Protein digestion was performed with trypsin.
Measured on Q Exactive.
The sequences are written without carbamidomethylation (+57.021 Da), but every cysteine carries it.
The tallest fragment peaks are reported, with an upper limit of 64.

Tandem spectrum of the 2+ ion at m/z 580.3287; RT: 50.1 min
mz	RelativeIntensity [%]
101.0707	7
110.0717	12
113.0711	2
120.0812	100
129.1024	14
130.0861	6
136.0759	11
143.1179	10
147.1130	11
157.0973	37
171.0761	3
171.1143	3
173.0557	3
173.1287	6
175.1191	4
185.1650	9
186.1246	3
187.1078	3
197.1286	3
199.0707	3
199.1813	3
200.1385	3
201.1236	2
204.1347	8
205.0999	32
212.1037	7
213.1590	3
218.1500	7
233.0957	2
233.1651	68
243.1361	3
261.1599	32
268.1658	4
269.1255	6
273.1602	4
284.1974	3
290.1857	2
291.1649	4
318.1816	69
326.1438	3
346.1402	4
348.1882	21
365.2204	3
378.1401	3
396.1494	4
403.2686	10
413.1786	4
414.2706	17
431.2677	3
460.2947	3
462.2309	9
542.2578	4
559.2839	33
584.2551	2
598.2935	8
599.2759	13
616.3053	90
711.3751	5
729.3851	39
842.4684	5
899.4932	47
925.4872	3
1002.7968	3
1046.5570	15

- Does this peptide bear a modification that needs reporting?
  No, none to report.

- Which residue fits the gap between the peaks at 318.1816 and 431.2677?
  Delta = 113.0861; match: leucine or isoleucine (L/I) (residue mass 113.0841).

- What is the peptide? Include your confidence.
  IFGLLGPNGSGK
ID confidence: secure

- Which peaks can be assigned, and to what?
  immonium F at 120.0812, y1-H2O at 129.1024, y1-NH3 at 130.0861, int. GL-CO at 143.1179, y1 at 147.1130, int. GL at 171.1143, y2-H2O at 186.1246, y2-NH3 at 187.1078, y2 at 204.1347, int. PN at 212.1037, a2 at 233.1651, b2 at 261.1599, int. LGP at 268.1658, int. GPN at 269.1255, int. GLL at 284.1974, a3 at 290.1857, y3 at 291.1649, b3 at 318.1816, int. GPNG at 326.1438, y4 at 348.1882, a4 at 403.2686, int. PNGSG at 413.1786, b4 at 431.2677, y5 at 462.2309, y6-NH3 at 542.2578, y6 at 559.2839, y7-H2O at 598.2935, y7-NH3 at 599.2759, y7 at 616.3053, y8-H2O at 711.3751, y8 at 729.3851, y9 at 842.4684, y10 at 899.4932, y11 at 1046.5570

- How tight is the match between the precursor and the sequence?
  The error is +2.7 ppm, given a calculated m/z of 580.3271.